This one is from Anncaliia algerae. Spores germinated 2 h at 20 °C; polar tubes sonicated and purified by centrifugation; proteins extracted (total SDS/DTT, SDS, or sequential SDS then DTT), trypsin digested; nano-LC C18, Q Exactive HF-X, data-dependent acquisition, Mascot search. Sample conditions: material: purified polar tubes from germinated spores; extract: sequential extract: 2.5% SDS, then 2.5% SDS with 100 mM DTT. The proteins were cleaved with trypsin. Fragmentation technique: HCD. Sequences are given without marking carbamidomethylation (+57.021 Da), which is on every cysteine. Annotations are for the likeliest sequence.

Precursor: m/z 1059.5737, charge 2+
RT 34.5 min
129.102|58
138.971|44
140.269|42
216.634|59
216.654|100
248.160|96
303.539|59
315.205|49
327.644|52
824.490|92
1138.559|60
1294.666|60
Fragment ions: y2 at 248.160, b8 at 824.490, y12 at 1294.666, y10 at 1138.559, y1-H2O at 129.102
Assignment: KDGSPILLGVAESLNYNVTK
Match confidence: low